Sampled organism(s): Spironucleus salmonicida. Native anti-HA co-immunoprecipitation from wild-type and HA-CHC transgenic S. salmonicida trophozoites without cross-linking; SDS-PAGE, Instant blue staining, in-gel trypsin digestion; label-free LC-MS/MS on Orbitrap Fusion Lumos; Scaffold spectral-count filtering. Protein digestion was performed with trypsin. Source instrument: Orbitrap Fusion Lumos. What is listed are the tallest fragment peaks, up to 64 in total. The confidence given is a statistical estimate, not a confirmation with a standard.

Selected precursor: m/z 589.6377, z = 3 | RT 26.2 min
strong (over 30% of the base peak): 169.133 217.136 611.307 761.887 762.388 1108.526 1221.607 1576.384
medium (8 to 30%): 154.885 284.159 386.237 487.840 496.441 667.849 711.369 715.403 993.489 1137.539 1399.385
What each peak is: 386.237 = y4, 715.403 = y7, 993.489 = y9, 1108.526 = y10, 1221.607 = y11, 611.307 = y11^2, 667.849 = y12^2, 711.369 = y13^2, 761.887 = y14^2, 217.136 = a2, 762.388 = y14^2+i
Assignment: LMTSLLDDYNKSPAAK
Confidence in the match: 99%
Chemical formula: C77H127N19O26S; Calculated monoisotopic mass: 1765.8920 Da; From protein: Dynein heavy chain (SS50377_11139, V6M597); Organism: Spironucleus salmonicida; Stretches of unproven order: L1-M2, D8-Y9, N10-S12, P13-K16